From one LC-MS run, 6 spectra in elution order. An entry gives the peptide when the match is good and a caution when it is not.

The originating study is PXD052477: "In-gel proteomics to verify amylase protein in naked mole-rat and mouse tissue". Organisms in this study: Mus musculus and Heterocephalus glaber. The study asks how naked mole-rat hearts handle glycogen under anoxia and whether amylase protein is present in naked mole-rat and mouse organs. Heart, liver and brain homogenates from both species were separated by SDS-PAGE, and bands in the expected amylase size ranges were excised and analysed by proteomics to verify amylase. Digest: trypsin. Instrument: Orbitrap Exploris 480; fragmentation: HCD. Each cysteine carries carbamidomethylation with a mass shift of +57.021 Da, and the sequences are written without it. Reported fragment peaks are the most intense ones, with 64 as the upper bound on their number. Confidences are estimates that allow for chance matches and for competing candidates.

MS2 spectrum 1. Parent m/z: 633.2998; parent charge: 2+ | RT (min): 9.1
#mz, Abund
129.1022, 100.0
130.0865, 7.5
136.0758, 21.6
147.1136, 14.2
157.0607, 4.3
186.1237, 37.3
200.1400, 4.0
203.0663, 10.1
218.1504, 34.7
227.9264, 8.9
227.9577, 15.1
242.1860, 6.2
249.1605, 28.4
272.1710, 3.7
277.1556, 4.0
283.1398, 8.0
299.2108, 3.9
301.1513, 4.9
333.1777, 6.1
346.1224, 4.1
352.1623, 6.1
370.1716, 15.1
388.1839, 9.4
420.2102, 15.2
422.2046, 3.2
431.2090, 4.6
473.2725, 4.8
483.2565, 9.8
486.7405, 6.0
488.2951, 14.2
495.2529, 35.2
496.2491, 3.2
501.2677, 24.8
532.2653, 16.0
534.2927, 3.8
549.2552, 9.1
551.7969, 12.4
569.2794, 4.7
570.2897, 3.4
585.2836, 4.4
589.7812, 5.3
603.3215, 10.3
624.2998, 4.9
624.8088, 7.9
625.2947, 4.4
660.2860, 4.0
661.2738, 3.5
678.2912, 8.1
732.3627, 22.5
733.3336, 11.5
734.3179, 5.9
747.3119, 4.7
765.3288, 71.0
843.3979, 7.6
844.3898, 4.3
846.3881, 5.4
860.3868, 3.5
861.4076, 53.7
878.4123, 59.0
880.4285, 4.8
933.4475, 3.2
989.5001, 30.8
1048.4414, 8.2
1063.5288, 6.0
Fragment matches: 147.11 = y1 +K, 218.15 = y2 +A, 333.18 = y3 +D, 420.21 = y4 +S, 549.26 = y5 +Q[Deamidated], 678.29 = y6 +E, 765.33 = y7 +S, 878.41 = y8 +I, 1063.53 = y10 +GK, 532.27 = y10^2+, 589.78 = y11^2+ +D, 203.07 = b2 +SD, 388.18 = b4 +GK, 501.27 = b5 +I, 846.39 = b8 +SEQ[Deamidated], 1048.44 = b10 +SD, 129.10 = y1-H2O, 130.09 = y1-NH3, 200.14 = y2-H2O, 660.29 = y6-H2O, 661.27 = y6-NH3, 747.31 = y7-H2O, 370.17 = b4-H2O, 483.26 = b5-H2O, 570.29 = b6-H2O, 473.27 = a5, 186.12 = GK internal, 242.19 = KI internal, 299.21 = GKI internal, 301.15 = DGK internal, 346.12 = SEQ[Deamidated] internal
First choice: SDGKISEQ[Deamidated]SDAK
Probability correct: 99%
Calculated monoisotopic mass: 1264.5783 Da | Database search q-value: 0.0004 | Measured neutral mass: 1264.585 Da

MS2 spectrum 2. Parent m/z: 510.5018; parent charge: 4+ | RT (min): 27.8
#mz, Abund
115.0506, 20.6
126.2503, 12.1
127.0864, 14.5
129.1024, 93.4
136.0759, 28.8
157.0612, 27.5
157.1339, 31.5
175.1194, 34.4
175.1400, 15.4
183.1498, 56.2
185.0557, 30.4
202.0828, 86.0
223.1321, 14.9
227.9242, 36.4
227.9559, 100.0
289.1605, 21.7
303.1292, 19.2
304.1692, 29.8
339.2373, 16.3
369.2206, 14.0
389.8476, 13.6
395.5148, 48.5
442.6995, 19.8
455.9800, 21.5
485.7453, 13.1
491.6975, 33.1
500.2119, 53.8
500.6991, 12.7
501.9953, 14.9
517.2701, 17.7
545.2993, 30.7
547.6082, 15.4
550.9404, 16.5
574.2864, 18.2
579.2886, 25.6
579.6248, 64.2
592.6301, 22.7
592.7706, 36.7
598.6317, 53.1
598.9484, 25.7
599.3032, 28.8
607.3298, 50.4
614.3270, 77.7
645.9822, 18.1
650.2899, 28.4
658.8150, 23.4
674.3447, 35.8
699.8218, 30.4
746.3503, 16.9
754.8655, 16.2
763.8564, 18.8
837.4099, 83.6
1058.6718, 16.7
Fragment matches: 175.12 = y1 +R, 289.16 = y2 +N, 517.27 = y4 +EV, 614.33 = y5 +P, 500.21 = y8^2+ +D[Cation:Al]VM[Oxidation], 592.77 = y10^2+ +GK, 395.51 = y10^3+, 650.29 = y11^2+ +D, 699.82 = y12^2+ +V, 763.86 = y13^2+ +K, 579.62 = y15^3+ +PI, 202.08 = b2 +SN, 303.13 = b3 +T, 491.70 = y8-NH3^2+, 754.87 = y13-H2O^2+, 185.06 = b2-NH3, 339.24 = PIK internal
First choice: SNTPIKVDGKDVM[Oxidation]PEVNR plus an aluminium ion in place of three protons (+23.958 Da), site not determined
Probability correct: 90%
Measured neutral mass: 2037.978 Da

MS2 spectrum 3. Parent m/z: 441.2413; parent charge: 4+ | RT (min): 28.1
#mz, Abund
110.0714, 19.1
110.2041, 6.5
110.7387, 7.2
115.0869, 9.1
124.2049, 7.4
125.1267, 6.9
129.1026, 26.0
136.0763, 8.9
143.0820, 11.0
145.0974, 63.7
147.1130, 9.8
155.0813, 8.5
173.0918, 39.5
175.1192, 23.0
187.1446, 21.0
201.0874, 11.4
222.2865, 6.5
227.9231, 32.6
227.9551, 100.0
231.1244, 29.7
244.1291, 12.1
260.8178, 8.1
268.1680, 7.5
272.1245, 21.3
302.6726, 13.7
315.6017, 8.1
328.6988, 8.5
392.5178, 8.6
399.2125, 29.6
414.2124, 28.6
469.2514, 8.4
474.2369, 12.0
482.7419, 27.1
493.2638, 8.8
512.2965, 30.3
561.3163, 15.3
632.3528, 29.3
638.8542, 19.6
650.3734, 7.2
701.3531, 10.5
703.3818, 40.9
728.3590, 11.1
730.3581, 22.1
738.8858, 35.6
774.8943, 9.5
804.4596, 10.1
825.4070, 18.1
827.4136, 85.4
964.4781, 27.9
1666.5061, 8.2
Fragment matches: 175.12 = y1 +R, 399.21 = y3 +SH, 512.30 = y4 +I, 730.36 = y5 +W[Dioxidation], 244.13 = y5^3+, 827.41 = y6 +P, 414.21 = y6^2+, 964.48 = y7 +H, 482.74 = y7^2+, 638.85 = y10^2+ +ALK, 703.38 = y11^2+ +E, 469.25 = y11^3+, 738.89 = y12^2+ +A, 474.24 = y7-NH3^2+, 268.17 = b3-H2O, 187.14 = a2, 115.09 = AA-CO internal, 143.08 = AA internal, 145.10 = TA-CO internal, 155.08 = TA-H2O internal, 173.09 = TA internal, 201.09 = AE internal, 272.12 = AAE internal, 110.07 = H immonium
First choice: ITAAEALKHPW[Dioxidation]ISHR
Probability correct: 90%
Calculated monoisotopic mass: 1760.9322 Da | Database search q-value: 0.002 | Measured neutral mass: 1760.936 Da

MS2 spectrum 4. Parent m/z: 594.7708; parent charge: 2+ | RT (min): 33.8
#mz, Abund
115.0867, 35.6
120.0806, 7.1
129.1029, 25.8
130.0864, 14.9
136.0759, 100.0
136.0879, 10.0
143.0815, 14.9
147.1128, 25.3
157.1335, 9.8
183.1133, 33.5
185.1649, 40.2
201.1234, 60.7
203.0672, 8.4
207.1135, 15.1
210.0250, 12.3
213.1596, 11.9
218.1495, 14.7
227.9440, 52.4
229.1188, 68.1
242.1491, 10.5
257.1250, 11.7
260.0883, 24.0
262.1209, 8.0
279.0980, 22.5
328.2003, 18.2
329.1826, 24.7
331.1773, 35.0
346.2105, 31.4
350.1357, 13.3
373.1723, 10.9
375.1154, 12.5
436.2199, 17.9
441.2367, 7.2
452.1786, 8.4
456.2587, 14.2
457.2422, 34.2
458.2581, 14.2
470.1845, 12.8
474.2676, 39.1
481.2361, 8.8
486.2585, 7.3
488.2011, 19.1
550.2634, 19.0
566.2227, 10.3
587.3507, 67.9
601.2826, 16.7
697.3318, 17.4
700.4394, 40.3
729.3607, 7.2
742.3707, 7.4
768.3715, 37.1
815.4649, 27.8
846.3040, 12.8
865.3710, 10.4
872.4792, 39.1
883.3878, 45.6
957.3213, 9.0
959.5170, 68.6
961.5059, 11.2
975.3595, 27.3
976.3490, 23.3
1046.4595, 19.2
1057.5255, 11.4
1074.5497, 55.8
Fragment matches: 147.11 = y1 +K, 436.22 = y3 +SW[Oxidation], 550.26 = y4 +N, 697.33 = y5 +F, 768.37 = y6 +A, 883.39 = y7 +D, 1046.46 = y8 +Y, 143.08 = b2 +AA, 129.10 = y1-H2O, 130.09 = y1-NH3, 331.18 = y2-H2O, 115.09 = a2, 350.14 = AYD internal, 120.08 = F immonium, 136.08 = Y immonium
First choice: AAYDAFNSW[Oxidation]K
Probability correct: 75%
Other possibilities: something else (25%)
Measured neutral mass: 1187.527 Da

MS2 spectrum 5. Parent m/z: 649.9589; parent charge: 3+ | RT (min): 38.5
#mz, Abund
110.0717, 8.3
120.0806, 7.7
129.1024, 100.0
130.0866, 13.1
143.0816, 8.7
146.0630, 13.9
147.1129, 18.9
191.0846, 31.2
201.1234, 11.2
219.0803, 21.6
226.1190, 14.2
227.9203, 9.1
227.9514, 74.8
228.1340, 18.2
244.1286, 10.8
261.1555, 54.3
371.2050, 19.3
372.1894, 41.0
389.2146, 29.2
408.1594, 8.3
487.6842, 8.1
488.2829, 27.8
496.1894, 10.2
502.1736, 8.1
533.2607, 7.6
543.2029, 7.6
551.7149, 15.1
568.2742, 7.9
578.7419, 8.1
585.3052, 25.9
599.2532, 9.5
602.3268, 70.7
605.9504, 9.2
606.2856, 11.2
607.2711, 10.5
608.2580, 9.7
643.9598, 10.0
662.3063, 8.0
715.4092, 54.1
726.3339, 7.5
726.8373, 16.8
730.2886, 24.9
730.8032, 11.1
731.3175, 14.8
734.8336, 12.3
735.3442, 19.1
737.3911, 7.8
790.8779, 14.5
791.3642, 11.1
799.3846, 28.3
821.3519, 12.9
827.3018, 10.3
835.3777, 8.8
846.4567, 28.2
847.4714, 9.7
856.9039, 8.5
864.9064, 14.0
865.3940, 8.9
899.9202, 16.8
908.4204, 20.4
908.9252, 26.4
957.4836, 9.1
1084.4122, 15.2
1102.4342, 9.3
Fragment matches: 147.11 = y1 +K, 261.16 = y2 +N, 389.21 = y3 +Q, 488.28 = y4 +V, 602.33 = y5 +N, 715.41 = y6 +L, 846.46 = y7 +M, 865.39 = y14^2+, 908.93 = y15^2+ +S, 219.08 = b2 +MS, 730.29 = b6, 487.68 = b8^2+ +DE, 1102.43 = b9 +Q, 551.71 = b9^2+, 730.80 = b12^2+ +MLN, 129.10 = y1-H2O, 130.09 = y1-NH3, 244.13 = y2-NH3, 371.21 = y3-H2O, 372.19 = y3-NH3, 585.31 = y5-NH3, 957.48 = y8-NH3, 790.88 = y13-H2O^2+, 791.36 = y13-NH3^2+, 899.92 = y15-H2O^2+, 827.30 = b7-H2O, 1084.41 = b9-H2O, 543.20 = b9-NH3^2+, 191.08 = a2, 643.96 = precursor-H2O^3+, 228.13 = LN internal
First choice: MSMKEVDEQMLNVQNK with an aluminium ion in place of three protons (+23.958 Da); the site is not settled
Probability correct: 90%
Measured neutral mass: 1946.855 Da

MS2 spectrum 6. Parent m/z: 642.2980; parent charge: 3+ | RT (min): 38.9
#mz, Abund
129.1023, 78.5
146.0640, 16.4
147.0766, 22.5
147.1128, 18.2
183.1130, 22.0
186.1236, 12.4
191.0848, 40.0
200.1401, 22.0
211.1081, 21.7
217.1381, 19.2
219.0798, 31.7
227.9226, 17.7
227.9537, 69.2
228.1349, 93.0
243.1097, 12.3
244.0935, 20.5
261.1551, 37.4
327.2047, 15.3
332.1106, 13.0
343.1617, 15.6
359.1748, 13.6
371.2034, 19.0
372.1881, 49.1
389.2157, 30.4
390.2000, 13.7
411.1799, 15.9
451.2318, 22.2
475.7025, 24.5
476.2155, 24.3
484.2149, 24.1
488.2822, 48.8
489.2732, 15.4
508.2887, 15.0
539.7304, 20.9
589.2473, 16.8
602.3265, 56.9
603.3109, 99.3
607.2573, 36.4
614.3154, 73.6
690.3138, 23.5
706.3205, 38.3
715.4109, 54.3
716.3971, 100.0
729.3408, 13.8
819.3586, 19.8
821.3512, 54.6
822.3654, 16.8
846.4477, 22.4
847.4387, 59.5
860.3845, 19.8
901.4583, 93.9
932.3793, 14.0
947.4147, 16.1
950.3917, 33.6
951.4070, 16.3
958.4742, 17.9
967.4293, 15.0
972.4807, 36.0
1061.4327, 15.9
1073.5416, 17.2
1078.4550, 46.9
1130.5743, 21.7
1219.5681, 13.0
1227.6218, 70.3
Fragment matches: 147.11 = y1 +K, 261.16 = y2 +N, 389.22 = y3 +Q, 488.28 = y4 +V, 603.31 = y5 +N[Deamidated], 716.40 = y6 +L, 847.44 = y7 +M, 1219.57 = y10 +DEQ, 219.08 = b2 +MS, 607.26 = b5 +MKE, 706.32 = b6 +V, 821.35 = b7 +D, 411.18 = b7^2+, 950.39 = b8 +E, 475.70 = b8^2+, 1078.46 = b9 +Q, 539.73 = b9^2+, 129.10 = y1-H2O, 371.20 = y3-H2O, 372.19 = y3-NH3, 958.47 = y8-NH3, 332.11 = b3-H2O, 589.25 = b5-H2O, 932.38 = b8-H2O, 1061.43 = b9-NH3, 191.08 = a2, 200.14 = VQ-CO internal, 228.13 = VQ internal, 243.11 = QN internal, 343.16 = N[Deamidated]VQ internal, 476.22 = SMKE internal
First choice: MSMKEVDEQMLN[Deamidated]VQNK
Probability correct: 95%
Calculated monoisotopic mass: 1923.8740 Da | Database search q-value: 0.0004 | Measured neutral mass: 1923.872 Da